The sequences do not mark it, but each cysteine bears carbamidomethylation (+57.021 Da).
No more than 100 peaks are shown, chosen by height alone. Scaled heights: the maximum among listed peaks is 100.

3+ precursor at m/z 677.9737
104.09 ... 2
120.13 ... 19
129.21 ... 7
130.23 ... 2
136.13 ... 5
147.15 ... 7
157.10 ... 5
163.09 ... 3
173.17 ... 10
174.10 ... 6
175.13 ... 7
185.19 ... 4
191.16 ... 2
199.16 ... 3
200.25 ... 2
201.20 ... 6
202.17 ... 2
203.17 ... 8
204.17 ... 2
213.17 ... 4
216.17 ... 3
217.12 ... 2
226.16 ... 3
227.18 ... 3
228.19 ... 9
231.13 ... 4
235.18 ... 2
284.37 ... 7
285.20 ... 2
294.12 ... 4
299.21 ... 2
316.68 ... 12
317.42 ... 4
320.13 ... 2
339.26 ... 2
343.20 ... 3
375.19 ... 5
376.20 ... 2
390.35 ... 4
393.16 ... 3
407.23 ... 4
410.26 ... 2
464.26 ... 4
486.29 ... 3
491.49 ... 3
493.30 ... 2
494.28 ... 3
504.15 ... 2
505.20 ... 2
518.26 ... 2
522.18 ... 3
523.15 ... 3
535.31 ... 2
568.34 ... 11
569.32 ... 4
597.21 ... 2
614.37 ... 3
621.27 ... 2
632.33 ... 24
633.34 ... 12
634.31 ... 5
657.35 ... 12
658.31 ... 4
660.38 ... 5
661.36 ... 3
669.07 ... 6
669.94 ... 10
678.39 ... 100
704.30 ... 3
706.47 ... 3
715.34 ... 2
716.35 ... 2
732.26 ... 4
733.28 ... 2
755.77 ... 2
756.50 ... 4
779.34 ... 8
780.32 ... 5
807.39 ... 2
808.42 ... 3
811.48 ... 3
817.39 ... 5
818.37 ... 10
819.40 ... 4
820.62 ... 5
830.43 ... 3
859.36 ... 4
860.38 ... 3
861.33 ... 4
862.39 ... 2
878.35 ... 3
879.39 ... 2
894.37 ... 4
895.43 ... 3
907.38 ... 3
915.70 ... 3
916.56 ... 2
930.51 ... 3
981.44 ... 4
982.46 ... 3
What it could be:
1. SDW[+3.9949]EVKEEMDFPQLM[+15.9949]K (confidence 90%)
Mods: oxidation to kynurenine on W3 and oxidation on M15
Elemental formula: C88H134N20O31S2
Precursor error: +1.3 ppm
Backbone bonds with an ion: 12 of 15
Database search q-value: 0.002
Observed mass: 2030.899 Da
Ion assignments: [(104.09, "immonium M"), (120.13, "immonium F"), (147.15, "y1"), (203.17, "b2"), (294.12, "y2"), (316.68, "y5^2"), (393.16, "b3"), (407.23, "y3"), (522.18, "b4"), (535.31, "y4"), (621.27, "b5"), (632.33, "y5"), (633.34, "y5 iso1"), (706.47, "y11^2"), (779.34, "y6"), (820.62, "y13^2"), (878.35, "b7"), (894.37, "y7"), (895.43, "y7 iso1"), (915.70, "y14^2")]

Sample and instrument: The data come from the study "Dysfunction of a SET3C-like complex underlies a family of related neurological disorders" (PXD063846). The origin of the sample is Mus musculus. Proteolysis was carried out with trypsin. Tandem mass spectra were obtained by HCD. Fragment m/z values are accurate only to about 0.5.